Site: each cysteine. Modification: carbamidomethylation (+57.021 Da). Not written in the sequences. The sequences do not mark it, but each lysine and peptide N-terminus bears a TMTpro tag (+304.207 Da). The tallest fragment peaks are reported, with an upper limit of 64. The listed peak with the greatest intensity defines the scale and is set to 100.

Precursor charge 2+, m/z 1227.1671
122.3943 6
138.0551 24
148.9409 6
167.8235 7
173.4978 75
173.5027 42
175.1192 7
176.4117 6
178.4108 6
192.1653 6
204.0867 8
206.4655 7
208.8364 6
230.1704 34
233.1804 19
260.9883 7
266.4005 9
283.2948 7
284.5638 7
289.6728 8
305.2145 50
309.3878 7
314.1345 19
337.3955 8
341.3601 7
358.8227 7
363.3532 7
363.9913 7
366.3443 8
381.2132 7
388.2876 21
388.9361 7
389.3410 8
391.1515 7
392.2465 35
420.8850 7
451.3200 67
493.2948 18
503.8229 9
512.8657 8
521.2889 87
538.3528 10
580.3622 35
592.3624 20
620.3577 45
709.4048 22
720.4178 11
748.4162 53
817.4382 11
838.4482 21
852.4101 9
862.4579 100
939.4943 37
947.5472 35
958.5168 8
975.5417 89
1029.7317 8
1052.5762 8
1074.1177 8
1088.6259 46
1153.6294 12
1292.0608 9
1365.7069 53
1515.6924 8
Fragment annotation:
451.3200 y1 +K
580.3622 y2 +E
709.4048 y3 +E
838.4482 y4 +E
939.4943 y5 +T
1052.5762 y6 +I
1153.6294 y7 +T
1365.7069 y9 +PD
392.2465 b1 +S
521.2889 b2 +E
620.3577 b3 +V
748.4162 b4 +Q
862.4579 b5 +N
975.5417 b6 +L
1088.6259 b7 +L
958.5168 b6-NH3
493.2948 a2
592.3624 a3
720.4178 a4
947.5472 a6
314.1345 internal-PDT
305.2145 cleaved tag
Suggested sequence: SEVQNLLPDTITEEEK
Probability correct: 0.99
Also possible: -
PTMs: only the fixed ones
Elemental formula: C94[13C]14H179N21[15N]4O38
Calculated monoisotopic mass: 2452.3194 Da
Error: +0.1 ppm
Explained intensity: 64%
Bond coverage: 14 of 15
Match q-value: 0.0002

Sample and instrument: The sample material stems from Rattus norvegicus. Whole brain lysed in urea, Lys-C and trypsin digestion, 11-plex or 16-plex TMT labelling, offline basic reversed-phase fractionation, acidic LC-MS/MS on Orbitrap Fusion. Experimental condition: material: whole brain. Proteolysis was carried out with trypsin. Acquisition: HCD on Orbitrap Fusion.